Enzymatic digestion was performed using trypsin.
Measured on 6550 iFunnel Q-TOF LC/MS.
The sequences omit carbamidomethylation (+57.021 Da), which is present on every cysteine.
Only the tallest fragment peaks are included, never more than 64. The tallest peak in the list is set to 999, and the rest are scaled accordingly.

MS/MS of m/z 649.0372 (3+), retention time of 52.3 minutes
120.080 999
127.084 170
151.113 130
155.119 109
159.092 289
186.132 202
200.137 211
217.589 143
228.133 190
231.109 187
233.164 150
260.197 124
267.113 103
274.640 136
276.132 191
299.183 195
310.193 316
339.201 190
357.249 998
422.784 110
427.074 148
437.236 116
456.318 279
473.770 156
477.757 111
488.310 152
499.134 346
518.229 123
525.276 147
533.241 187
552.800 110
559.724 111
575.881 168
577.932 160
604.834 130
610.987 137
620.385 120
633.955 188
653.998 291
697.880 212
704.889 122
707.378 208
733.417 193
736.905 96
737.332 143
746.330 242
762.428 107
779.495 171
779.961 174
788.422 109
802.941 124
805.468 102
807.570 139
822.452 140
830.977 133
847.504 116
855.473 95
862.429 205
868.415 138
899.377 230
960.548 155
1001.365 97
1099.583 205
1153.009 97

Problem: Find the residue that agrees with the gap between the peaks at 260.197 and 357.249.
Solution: A residue mass of 97.053, that of proline (P), matches the observed gap of 97.052.

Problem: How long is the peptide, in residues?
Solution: Residues: 16.

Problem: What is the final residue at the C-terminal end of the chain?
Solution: K, that is, lysine.

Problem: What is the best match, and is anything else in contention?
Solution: VWTPLQFININYVPLK, 0.99

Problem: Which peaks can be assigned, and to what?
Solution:
260.197 y2
357.249 y3
456.318 y4
310.193 y5^2
733.417 y6
960.548 y8
779.961 y13^2
1099.583 b9
707.378 b6-H2O
339.201 internal-PLQ
120.080 imm(F)
159.092 imm(W)

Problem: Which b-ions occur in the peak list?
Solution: b9.

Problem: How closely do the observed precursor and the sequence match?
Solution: The calculated value is m/z 649.0364, and the resulting error is +1.3 ppm.